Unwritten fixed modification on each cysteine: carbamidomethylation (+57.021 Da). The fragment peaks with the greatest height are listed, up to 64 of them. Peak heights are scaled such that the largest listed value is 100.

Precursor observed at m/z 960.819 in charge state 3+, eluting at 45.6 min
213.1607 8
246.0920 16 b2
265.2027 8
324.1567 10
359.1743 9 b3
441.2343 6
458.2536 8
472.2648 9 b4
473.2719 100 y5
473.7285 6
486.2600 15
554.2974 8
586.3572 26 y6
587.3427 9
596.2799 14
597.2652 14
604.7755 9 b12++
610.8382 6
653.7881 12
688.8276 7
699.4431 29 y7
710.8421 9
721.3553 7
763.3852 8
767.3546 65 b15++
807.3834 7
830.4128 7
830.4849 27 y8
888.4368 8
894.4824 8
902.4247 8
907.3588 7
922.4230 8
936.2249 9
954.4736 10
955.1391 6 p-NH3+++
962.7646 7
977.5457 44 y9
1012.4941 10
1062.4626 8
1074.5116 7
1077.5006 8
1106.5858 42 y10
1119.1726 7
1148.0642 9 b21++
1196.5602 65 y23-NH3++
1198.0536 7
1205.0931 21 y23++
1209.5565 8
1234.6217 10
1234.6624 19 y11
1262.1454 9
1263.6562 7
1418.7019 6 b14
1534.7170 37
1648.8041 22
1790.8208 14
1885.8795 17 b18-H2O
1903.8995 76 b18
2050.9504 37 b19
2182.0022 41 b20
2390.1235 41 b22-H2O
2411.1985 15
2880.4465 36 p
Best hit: MNIINGGAHADNPIDIQEFMILPTGAK
ID confidence: 0.99
Close rivals: nothing close
Chemical formula: C126H202N34O39S2
Matched intensity: 65%
Bond coverage: 13 of 26
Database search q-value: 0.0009
From protein: Enolase (eno, B8GW68)
Protein positions: 147-173
Protein's organism: Caulobacter vibrioides
Neutral mass: 2879.435 Da
Stretches of unproven order: M1-N2, N5-N12, P13-I14, P23-K27

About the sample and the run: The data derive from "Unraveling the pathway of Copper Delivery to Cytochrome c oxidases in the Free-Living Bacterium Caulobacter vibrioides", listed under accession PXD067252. The sample comes from Caulobacter vibrioides NA1000. The proteins were cleaved with trypsin. For these measurements the instrument was timsTOF Pro.